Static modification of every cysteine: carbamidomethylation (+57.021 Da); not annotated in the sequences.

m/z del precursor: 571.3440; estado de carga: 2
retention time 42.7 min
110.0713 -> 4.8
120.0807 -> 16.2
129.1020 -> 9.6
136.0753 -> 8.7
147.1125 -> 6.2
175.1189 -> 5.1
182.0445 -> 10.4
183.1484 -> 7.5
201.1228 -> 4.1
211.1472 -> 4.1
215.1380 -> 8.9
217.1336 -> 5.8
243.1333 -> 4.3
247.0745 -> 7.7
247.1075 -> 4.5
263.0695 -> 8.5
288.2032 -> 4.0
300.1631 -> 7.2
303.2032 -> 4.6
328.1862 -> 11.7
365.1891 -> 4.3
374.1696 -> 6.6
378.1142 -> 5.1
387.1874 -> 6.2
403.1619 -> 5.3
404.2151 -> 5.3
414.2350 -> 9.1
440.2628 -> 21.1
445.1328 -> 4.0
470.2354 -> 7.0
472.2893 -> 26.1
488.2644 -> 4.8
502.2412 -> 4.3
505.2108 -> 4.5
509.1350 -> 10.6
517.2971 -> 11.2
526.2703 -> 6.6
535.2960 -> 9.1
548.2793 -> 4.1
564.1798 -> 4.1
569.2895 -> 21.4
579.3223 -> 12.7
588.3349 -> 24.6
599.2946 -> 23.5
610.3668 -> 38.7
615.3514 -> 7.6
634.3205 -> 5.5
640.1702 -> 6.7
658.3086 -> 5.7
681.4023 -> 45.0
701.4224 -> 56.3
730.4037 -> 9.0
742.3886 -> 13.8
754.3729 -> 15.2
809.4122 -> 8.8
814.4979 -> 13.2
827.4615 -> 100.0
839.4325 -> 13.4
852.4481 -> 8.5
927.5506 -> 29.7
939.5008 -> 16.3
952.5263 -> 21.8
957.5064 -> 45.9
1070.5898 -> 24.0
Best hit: VDLLIALQEK 99%
Chemical formula: C52H92N12O16; Precursor mass error: -1.7 ppm; Matched intensity: 17%; Cleavages seen: 6 of 9; From protein: Uncharacterized protein (PPAR00522_LOCUS17192, A0A7S0VAJ5); Precursor neutral mass: 1140.673 Da; Residues the ladder does not order: V1-L3, Q8-E9
Fragment assignments: y1 147.1125 | y3 404.2151 | y4 517.2971 | y5 588.3349 | y6 701.4224 | y7 814.4979 | b3 328.1862 | y1-H2O 129.1020 | y3-NH3 387.1874

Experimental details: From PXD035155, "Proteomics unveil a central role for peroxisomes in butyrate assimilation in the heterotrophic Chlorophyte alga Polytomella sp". The specimen is from Polytomella sp. SAG 198.80. Proteolysis was carried out with trypsin. Data acquired on Q Exactive HF.